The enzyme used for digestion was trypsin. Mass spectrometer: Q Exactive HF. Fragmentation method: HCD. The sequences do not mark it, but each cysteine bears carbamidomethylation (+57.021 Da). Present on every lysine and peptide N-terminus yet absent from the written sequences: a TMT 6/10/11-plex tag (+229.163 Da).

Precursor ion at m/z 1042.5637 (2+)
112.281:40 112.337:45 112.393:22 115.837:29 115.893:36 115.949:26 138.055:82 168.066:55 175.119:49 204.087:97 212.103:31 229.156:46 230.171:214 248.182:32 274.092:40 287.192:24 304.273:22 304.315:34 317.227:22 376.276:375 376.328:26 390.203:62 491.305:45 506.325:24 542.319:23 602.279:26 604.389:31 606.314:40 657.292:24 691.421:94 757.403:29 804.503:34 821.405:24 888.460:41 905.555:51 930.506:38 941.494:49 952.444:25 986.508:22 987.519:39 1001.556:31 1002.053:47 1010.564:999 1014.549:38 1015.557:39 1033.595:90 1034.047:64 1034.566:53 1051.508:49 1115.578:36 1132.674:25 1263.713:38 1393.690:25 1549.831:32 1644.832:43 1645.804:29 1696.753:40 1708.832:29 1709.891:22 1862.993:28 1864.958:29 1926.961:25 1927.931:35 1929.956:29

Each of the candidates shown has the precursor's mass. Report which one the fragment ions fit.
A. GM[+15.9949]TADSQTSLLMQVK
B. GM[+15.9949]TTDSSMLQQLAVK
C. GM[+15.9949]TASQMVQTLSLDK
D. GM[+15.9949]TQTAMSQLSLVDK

Candidate C, GM[+15.9949]TASQMVQTLSLDK.

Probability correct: 0.99
Annotated peaks:
376.276	y1
491.305	y2
604.389	y3
691.421	y4
804.503	y5
905.555	y6
1033.595	y7
1132.674	y8
1263.713	y9
1549.831	y12
287.192	b1
606.314	b4
821.405	b6
952.444	b7
1051.508	b8
1393.690	b11
1708.832	b14
757.403	b6-CH4SO
987.519	b8-CH4SO
1115.578	b9-CH4SO
1010.564	precursor-CH4SO++
1034.047	precursor-NH3++
230.171	tag ion